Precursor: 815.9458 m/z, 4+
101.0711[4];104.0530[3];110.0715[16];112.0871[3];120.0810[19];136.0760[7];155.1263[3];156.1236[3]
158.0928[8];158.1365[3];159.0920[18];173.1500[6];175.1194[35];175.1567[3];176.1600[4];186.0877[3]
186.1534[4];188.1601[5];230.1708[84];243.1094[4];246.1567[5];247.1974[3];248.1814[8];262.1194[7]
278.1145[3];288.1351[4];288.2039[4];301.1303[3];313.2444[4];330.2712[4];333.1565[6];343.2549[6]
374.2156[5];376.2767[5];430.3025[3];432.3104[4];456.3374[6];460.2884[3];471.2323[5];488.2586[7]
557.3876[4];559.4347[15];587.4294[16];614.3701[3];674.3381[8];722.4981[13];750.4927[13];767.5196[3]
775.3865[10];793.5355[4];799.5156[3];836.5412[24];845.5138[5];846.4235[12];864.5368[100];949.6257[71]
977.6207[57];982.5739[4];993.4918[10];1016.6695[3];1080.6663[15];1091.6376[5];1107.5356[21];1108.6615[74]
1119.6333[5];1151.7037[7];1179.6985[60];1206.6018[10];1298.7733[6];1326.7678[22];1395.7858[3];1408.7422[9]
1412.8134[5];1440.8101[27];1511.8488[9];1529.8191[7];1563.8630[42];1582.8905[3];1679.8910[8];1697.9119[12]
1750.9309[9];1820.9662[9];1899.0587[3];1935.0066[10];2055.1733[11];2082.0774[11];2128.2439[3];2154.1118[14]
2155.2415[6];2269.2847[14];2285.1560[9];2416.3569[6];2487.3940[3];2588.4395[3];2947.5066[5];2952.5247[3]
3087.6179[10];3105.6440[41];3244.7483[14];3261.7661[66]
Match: (+229.16)-K(+229.16)YNIMAFNAADK(+229.16)VNFATWNQAR
How sure: high
Modifications: a TMT 6/10/11-plex tag on the N-terminus, a TMT 6/10/11-plex tag on K1 and a TMT 6/10/11-plex tag on K12
Monoisotopic mass: 3259.7533 Da
Mass error: +0.2 ppm
Backbone bonds with an ion: 21 of 21
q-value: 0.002
Order not shown by the fragments: none
Assigned peaks: 175.12 is y1; 246.16 is y2; 374.22 is y3; 488.26 is y4; 674.34 is y5; 775.39 is y6; 846.42 is y7; 993.49 is y8; 1107.54 is y9; 1206.60 is y10; 1563.86 is y11; 1820.97 is y14; 1935.01 is y15; 2082.08 is y16; 587.43 is b1; 750.49 is b2; 864.54 is b3; 977.62 is b4; 1108.66 is b5; 1179.70 is b6; 1326.77 is b7; 1440.81 is b8; 1511.85 is b9; 1582.89 is b10; 1697.91 is b11; 2055.17 is b12; 158.09 is y1-17; 471.23 is y4-17; 1091.64 is b5-17; 1679.89 is b11-18; 559.43 is a1; 722.50 is a2; 836.54 is a3; 949.63 is a4; 1080.67 is a5; 1151.70 is a6; 1298.77 is a7; 1412.81 is a8; 186.09 is NA internal; 243.11 is NQ internal; 262.12 is FN internal; 278.11 is YN internal; 288.14 is TW internal; 301.13 is WN internal; 333.16 is AFN internal; 101.07 is imm Q; 104.05 is imm M; 112.09 is imm R-17; 120.08 is imm F; 136.08 is imm Y; 159.09 is imm W; 230.17 is intact tag

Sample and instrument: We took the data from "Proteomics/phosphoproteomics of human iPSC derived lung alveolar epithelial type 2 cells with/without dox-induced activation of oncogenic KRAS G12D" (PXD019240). Taxonomy: Homo sapiens. Sample details: strain: iPSC line with NKX2-1 GFP and SFTPC tdTomato reporters; material: iPSC-derived alveolar epithelial type 2 cells; genotype: doxycycline-inducible KRAS G12D in AAVS1; extract: whole proteome; tmt mix: doxycycline vs vehicle. For digestion, trypsin was used. The instrument used was Q Exactive HF-X. Charge deconvolution was applied to those fragments whose charge was readable.